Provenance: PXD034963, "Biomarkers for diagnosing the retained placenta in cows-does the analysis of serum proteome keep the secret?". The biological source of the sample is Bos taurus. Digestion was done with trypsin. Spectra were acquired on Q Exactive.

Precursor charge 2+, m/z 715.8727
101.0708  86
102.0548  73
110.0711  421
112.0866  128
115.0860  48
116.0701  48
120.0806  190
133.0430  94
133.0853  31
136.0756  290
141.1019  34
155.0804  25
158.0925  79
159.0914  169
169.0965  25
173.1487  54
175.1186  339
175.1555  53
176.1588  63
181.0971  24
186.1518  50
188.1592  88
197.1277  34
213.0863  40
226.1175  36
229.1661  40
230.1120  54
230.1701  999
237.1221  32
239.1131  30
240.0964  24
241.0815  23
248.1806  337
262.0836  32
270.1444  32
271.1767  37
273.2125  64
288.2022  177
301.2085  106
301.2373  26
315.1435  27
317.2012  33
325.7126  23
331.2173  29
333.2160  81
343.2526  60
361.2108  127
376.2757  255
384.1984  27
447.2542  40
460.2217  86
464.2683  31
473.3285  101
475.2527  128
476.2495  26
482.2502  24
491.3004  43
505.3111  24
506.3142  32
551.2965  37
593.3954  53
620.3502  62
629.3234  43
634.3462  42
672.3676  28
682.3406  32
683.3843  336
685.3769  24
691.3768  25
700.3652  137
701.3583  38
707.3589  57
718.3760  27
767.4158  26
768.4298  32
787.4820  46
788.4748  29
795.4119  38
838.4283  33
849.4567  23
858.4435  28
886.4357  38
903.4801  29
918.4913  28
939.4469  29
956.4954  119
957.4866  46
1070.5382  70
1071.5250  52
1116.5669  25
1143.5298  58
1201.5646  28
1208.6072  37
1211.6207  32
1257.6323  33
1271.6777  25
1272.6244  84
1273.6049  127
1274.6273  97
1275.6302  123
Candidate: [TMT6plex]-MNPGAWQEIR (prob. 0.99)
Formula: C60[13C]4H100N17[15N]O17S; Theoretical neutral mass: 1429.7339 Da; Precursor error: -2.1 ppm; Cleavages seen: 7 of 9; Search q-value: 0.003; Protein: Complement C2 (C2, Q3SYW2); Species: Bos taurus; Measured neutral mass: 1429.731 Da; Specificity: one end was not made by the enzyme; Stretches of unproven order: P3-G4, Q7-E8
Ion assignments: immonium Q 101.0708, immonium E 102.0548, immonium R-NH3 112.0866, y1-NH3 158.0925, immonium W 159.0914, y1 175.1186, internal PGA 226.1175, whole tag 230.1701, y2-NH3 271.1767, y2 288.2022, internal GAW 315.1435, a1 333.2160, b1 361.2108, a2 447.2542, b2 475.2527, b4 629.3234, a5 672.3676, b5 700.3652, precursor-NH3^2+ 707.3589, a6 858.4435, b6 886.4357, y8 956.4954, y9 1070.5382, b8 1143.5298